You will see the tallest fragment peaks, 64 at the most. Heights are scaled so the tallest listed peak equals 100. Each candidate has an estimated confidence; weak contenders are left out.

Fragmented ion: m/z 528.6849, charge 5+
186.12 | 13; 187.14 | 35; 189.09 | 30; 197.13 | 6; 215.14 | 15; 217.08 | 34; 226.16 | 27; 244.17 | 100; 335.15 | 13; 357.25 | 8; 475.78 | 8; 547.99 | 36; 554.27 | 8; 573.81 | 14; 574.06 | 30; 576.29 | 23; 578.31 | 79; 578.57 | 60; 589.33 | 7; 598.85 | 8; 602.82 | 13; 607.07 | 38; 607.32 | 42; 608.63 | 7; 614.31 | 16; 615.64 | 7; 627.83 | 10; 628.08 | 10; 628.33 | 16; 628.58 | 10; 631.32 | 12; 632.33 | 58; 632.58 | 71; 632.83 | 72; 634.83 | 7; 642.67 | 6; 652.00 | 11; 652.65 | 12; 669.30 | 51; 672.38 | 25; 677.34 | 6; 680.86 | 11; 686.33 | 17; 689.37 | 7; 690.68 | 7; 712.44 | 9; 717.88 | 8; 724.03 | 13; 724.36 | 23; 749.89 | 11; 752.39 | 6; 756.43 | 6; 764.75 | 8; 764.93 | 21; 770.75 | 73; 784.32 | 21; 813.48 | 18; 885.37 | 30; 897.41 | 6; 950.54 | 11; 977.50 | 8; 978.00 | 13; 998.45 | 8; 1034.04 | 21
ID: ITDPNRGEDIGKFFVHTNQLLPK
Reliability: 99%
Chemical formula: C119H187N33O35
Calculated monoisotopic mass: 2638.3867 Da
Precursor error: +0.5 ppm
Matched intensity: 36%
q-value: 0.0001
Protein: Tripeptidyl-peptidase 2 (TppII, Q9V6K1)
Location: 790-812
Measured neutral mass: 2638.388 Da
Annotated peaks: y2 = 244.17, y3 = 357.25, y6 = 712.44, y7 = 813.48, y8 = 950.54, y8++ = 475.78, y10++ = 598.85, y11++ = 672.38, y13++ = 764.93, y14+++ = 547.99, y20+++ = 770.75, b2 = 215.14, b9 = 998.45, b19+++ = 724.03, y2-H2O = 226.16, b2-H2O = 197.13, a2 = 187.14, int(PNRGE) = 554.27, int(PNRGED) = 669.30, b19+++ 13C = 724.36

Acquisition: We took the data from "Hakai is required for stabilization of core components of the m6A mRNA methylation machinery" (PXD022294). Species sampled: Drosophila melanogaster. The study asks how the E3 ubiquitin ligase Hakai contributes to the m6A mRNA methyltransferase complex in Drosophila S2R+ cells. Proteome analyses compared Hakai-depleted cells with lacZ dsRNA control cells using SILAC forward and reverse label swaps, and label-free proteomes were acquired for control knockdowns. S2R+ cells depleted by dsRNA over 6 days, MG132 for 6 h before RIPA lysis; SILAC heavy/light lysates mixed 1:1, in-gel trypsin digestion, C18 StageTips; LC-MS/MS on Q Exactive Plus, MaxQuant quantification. Recorded for this sample: strain: S2R+; material: cells; genotype: control knockdown (lacZ dsRNA). The protease here was trypsin. Spectra were acquired by HCD fragmentation; the instrument was Q Exactive Plus.